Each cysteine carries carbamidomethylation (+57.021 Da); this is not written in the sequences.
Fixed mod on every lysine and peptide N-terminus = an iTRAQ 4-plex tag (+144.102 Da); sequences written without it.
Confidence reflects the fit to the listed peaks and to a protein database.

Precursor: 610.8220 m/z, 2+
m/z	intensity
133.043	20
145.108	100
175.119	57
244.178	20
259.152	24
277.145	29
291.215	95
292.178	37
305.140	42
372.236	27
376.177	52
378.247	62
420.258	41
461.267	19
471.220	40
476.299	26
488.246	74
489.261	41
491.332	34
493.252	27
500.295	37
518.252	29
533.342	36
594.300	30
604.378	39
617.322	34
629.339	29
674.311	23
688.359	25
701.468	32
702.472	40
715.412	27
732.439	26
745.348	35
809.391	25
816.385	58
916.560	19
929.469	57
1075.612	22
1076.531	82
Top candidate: FLAAGEPSER
Confidence: very strong, 99%
Other possibilities: nothing close
Calculated monoisotopic mass: 1219.6319 Da | Precursor error: -2.0 ppm | Explained intensity: 32% | Bonds covered: 6 of 9 | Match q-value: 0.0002 | Protein match: Secretory carrier-associated membrane protein (Scamp2, A0A1L1SUU4) | Taxon: Mus musculus
Matched peaks:
133.043	20	unknown
145.108	100	intact tag
175.119	57	y1+
244.178	20	unknown
259.152	24	unknown
277.145	29	unknown
291.215	95	unknown
292.178	37	b1+
305.140	42	unknown
372.236	27	unknown
376.177	52	unknown
378.247	62	unknown
420.258	41	unknown
461.267	19	unknown
471.220	40	y4-NH3+
476.299	26	b3+
488.246	74	y4+
489.261	41	unknown
491.332	34	unknown
493.252	27	unknown
500.295	37	unknown
518.252	29	unknown
533.342	36	unknown
594.300	30	unknown
604.378	39	unknown
617.322	34	unknown
629.339	29	unknown
674.311	23	y6+
688.359	25	unknown
701.468	32	unknown
702.472	40	unknown
715.412	27	unknown
732.439	26	unknown
745.348	35	y7+
809.391	25	unknown
816.385	58	y8+
916.560	19	unknown
929.469	57	y9+
1075.612	22	unknown
1076.531	82	unknown

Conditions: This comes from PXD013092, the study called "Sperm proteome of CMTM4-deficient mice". Species sampled: Mus musculus. Experimental condition: material: sperm; itraq mix: Cmtm4 knockout and wild type. Protease: trypsin. Note that the instrument was Q Exactive.